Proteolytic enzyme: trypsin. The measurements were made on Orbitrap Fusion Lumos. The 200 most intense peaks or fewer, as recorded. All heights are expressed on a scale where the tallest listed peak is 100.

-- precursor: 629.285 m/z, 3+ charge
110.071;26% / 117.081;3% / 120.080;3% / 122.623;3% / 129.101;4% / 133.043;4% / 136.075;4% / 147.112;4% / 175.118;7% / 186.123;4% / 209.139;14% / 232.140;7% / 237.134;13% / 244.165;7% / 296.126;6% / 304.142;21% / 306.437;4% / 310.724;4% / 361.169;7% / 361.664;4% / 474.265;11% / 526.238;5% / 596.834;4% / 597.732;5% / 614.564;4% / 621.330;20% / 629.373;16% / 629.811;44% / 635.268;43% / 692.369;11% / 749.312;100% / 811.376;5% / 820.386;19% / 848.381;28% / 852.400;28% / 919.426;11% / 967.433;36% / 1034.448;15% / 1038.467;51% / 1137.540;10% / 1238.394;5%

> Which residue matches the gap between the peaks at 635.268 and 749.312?
The match is asparagine (N): gap 114.044, residue mass 114.043.

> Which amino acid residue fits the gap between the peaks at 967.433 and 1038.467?
Here the gap is 71.034, a match for alanine (A) with its residue mass of 71.037.

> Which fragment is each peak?
imm(H) = 110.07 | imm(F) = 120.08 | imm(C(cam)) = 133.04 | y1 = 175.12 | a2 = 209.14 | y2 = 232.14 | b2 = 237.13 | y4 = 474.27 | b10 2+ = 597.73 | y5 = 621.33 | b5 = 635.27 | y6 = 692.37 | b6 = 749.31 | a7 = 820.39 | b7 = 848.38 | y7 = 852.40 | b8 = 919.43 | y8 = 967.43 | b9 = 1034.45 | y9 = 1038.47 | y10 = 1137.54

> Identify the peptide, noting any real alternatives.
HVC(cam)THNVADC(cam)AFLEGR 99%

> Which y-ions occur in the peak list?
y1, y2, y4, y5, y6, y7, y8, y9 and y10.

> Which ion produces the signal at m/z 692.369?
The ion y6 gives the peak at m/z 692.369; it corresponds to the last 6 residues (AFLEGR), charge 1+.

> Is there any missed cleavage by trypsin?
Zero.

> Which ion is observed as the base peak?
The signal at m/z 749.312 corresponds to b6, namely the first 6 residues (HVCTHN), charge 1+.